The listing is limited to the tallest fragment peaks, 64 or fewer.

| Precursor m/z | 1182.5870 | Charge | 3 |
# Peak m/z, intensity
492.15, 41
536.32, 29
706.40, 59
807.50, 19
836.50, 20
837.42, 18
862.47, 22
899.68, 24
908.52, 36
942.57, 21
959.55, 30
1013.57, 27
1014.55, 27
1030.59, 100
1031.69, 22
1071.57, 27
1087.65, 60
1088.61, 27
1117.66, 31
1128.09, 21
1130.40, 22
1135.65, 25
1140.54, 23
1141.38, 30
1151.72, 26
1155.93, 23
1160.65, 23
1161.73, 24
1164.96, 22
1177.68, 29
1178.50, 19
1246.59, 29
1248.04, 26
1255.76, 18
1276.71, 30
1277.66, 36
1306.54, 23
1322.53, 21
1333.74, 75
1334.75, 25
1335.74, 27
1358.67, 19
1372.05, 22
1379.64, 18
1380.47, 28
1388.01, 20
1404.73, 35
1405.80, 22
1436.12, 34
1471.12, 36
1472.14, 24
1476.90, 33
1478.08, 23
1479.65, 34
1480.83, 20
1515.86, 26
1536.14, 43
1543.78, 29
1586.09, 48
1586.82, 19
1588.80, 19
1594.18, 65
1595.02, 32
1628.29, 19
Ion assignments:
* 1071.57 = y20^2
* 1128.09 = y21^2 +L
* 1306.54 = y25^2
* 1379.64 = y26^2 +M[Oxidation]
* 1479.65 = y28^2 +AQ[Deamidated]
* 1543.78 = y30^2 +GA
* 1404.73 = b14
* 1277.66 = b26-H2O^2
* 1594.18 = b31^2 or y31^2
* 1405.80 = b14+i
Peptide: NMITGAAQ[Deamidated]M[Oxidation]DGAILVVAATDGPMPQTHEHVLLAR
Assignment confidence: 0.70
Runners-up: NM[Oxidation]ITGAAQ[Deamidated]MDGAILVVAATDGPMPQTHEHVLLAR (0.10)
The peaks do not settle the modification site.

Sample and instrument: Organism of origin: Cutibacterium granulosum DSM 20700. Protease: trypsin. The spectra come from Orbitrap Fusion Lumos, and fragmentation was by CID. The fragment scans are low resolution (about ±0.5 m/z).